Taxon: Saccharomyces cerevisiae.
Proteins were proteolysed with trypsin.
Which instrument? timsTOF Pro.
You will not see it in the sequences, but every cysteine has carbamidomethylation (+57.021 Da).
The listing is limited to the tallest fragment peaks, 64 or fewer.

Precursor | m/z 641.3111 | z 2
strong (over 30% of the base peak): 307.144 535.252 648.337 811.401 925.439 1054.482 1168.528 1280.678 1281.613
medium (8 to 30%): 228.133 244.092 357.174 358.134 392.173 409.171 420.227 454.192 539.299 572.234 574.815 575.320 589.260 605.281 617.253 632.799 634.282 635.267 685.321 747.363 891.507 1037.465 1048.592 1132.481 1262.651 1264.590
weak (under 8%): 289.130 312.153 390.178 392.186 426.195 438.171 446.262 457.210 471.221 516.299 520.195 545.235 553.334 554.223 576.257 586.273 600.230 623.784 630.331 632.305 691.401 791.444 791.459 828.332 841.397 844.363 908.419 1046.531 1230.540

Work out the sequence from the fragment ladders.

Precursor neutral mass is 1280.608 Da (m/z 641.3111, charge state 2+).

The y series goes from the C-terminus, and its starting value is water plus a proton (19.018):
y2 307.144: +288.126 = a mass that would fit C(+57.02) + K
y3 420.227: +113.083 = L/I
y4 535.252: +115.025 = D
y5 648.337: +113.085 = L/I
y6 811.401: +163.064 = Y
y7 925.439: +114.038 = N
y8 1054.482: +129.043 = E
y9 1168.528: +114.046 = N
Gap from the last y ion to MH+: 113.09 = L/I

Starting from a proton (1.007), the b series reads from the N-terminus:
b2 228.133: +227.126 = a mass that would fit A + R, or L/I + N, or Q + V
b3 357.174: +129.041 = E
b4 471.221: +114.047 = N
b5 634.282: +163.061 = Y
b6 747.363: +113.081 = L/I

These singly charged ions give only part of the sequence: LNENYLDL{288.126}. Each L may be isoleucine.

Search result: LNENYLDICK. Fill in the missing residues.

C(+57.02)K accounts for the 288.126 gap (calc. 288.126).
Calculated mass 1280.607 Da; observed 1280.608 Da.

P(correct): 99%
Peak labels: y2 (307.144); y3 (420.227); y4 (535.252); y5 (648.337); y6 (811.401); y7 (925.439); y8 (1054.482); y9 (1168.528); b2 (228.133); b3 (357.174); b4 (471.221); b5 (634.282); b6 (747.363); y2-18 (289.130); y5-18 (630.331); y7-17 (908.419); y8-17 (1037.465); y9-17^2+ (576.257); b4-17 (454.192); b5-17 (617.253); prec-18^2+ (632.305); prec-17^2+ (632.799); prec (1281.613); int NE (244.092); int NEN (358.134)